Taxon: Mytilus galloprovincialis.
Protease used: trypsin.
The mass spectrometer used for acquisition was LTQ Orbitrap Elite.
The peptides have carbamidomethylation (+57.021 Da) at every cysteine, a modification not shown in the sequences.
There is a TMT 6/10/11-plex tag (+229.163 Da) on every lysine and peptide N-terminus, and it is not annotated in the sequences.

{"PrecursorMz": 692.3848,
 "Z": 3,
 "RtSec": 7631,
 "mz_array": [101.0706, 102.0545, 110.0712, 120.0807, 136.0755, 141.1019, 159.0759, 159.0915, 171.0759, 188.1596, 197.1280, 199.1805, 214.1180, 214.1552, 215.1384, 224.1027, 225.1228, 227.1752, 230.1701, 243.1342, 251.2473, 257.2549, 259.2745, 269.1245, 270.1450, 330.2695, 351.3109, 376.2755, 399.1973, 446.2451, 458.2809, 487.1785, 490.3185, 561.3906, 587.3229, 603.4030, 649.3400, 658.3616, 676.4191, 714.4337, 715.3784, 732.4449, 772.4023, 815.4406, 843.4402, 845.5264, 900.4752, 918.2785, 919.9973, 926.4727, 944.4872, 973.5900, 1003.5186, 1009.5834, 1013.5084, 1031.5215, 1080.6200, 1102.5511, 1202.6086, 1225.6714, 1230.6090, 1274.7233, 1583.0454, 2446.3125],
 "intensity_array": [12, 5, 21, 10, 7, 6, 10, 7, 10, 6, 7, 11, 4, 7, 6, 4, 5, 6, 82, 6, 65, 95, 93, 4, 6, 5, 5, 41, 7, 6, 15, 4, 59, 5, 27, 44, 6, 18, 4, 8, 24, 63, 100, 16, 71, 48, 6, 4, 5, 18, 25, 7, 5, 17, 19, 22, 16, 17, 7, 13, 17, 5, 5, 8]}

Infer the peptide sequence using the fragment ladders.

Precursor at m/z 692.3848 and 3+, hence neutral mass 2074.133 Da.

y ladder (C-terminus first), start = water + proton (19.018):
y1 376.2755: +357.2577 = K(+229.16)
y2 490.3185: +114.0430 = N
y3 603.4030: +113.0845 = L/I
y4 732.4449: +129.0419 = E
y5 845.5264: +113.0815 = L/I
y6 973.5900: +128.0636 = Q
End of the y ladder to MH+: 1101.55 = residues left unassigned

We read the b series from the N-terminus, starting from a proton (1.007):
b2 458.2809: +457.2736 = a gap (could be D + L/I, or E + V, or M + P, after taking off the terminal +229.16, in either order)
b3 587.3229: +129.0420 = E
b4 658.3616: +71.0387 = A
b5 715.3784: +57.0168 = G
b6 772.4023: +57.0239 = G
b7 843.4402: +71.0379 = A
b8 944.4872: +101.0470 = T
b9 1031.5215: +87.0343 = S
b10 1102.5511: +71.0296 = A
b11 1230.6090: +128.0579 = Q

Reading, N- to C-terminus: <457.2736>EAGGATSAQLELNK (unresolved stretches are given as masses). L stands for leucine or isoleucine, which have the same mass.

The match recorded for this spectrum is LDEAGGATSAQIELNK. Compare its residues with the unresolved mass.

457.2736: (tmt)-LD, 457.274 by calculation
Total: 2074.131 Da calculated, 2074.133 Da from the precursor.

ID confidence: 0.99
Explained peaks: 376.28 [y1 +K], 490.32 [y2 +N], 603.40 [y3 +L], 732.44 [y4 +E], 845.53 [y5 +I], 973.59 [y6 +Q], 458.28 [b2 +LD], 587.32 [b3 +E], 658.36 [b4 +A], 715.38 [b5 +G], 772.40 [b6 +G], 843.44 [b7 +A], 944.49 [b8 +T], 1031.52 [b9 +S], 1102.55 [b10 +A], 1230.61 [b11 +Q], 714.43 [y4-H2O], 926.47 [b8-H2O], 1013.51 [b9-H2O], 815.44 [a7], 1003.52 [a9], 159.08 [internal-SA], 215.14 [internal-IE-CO], 225.12 [internal-IE-H2O], 243.13 [internal-IE], 101.07 [imm. Q], 102.05 [imm. E], 230.17 [cleaved tag]